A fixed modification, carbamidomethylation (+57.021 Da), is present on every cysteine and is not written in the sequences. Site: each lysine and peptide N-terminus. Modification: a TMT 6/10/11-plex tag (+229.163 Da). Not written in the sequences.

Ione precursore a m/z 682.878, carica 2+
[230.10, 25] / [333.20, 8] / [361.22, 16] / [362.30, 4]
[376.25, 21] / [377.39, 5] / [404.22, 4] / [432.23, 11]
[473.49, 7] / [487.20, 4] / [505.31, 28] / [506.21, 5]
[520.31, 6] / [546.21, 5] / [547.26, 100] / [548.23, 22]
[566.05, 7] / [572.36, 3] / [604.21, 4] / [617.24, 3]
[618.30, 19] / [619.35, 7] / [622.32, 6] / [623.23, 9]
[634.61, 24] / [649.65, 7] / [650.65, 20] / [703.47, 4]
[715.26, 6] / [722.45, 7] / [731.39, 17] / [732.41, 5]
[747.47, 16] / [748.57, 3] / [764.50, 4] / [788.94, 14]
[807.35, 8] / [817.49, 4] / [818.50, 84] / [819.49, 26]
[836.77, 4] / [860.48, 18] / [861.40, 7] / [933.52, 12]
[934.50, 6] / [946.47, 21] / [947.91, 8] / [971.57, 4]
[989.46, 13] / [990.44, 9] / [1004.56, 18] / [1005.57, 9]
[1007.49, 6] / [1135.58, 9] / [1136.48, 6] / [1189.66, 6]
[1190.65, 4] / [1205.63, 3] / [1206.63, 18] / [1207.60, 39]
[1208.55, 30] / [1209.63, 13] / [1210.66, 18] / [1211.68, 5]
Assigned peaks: {"376.25": "y1 +K", "505.31": "y2 +E", "747.47": "y4 +LE", "818.50": "y5 +A", "933.52": "y6 +D", "1004.56": "y7 +A", "361.22": "b1 +M", "432.23": "b2 +A", "547.26": "b3 +D", "618.30": "b4 +A", "731.39": "b5 +L", "860.48": "b6 +E", "989.46": "b7 +E", "617.24": "y3-NH3", "971.57": "b7-H2O", "333.20": "a1", "404.22": "a2", "703.47": "a5", "362.30": "b1 isotope", "377.39": "y1 isotope", "506.21": "y2 isotope", "548.23": "b3 isotope", "619.35": "b4 isotope", "732.41": "b5 isotope", "748.57": "y4 isotope", "819.49": "y5 isotope", "861.40": "b6 isotope", "934.50": "y6 isotope", "990.44": "b7 isotope", "1005.57": "y7 isotope"}
Peptide: MADALEEK
Conf.: 0.99
Modified residues: only the fixed ones
Formula: C53[13C]8H103N11[15N]2O19S
Monoisotopic mass: 1363.7423 Da
Matched intensity: 58%
Backbone bonds with an ion: 7 of 7
Observed mass: 1363.741 Da

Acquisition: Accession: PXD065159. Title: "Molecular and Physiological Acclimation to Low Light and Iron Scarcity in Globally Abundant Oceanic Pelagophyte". Organism of origin: Pelagomonas calceolata. Conditions of this sample: strain: CCMP1756; material: cells; medium: Aquil synthetic seawater; mixed conditions: iron replete, deplete and resupply at high and low light, day and night, plus pooled reference; fraction: 4. Proteins were subjected to digestion with trypsin. Instrument: LTQ Orbitrap Velos, CID. Fragment m/z values are accurate only to about 0.5.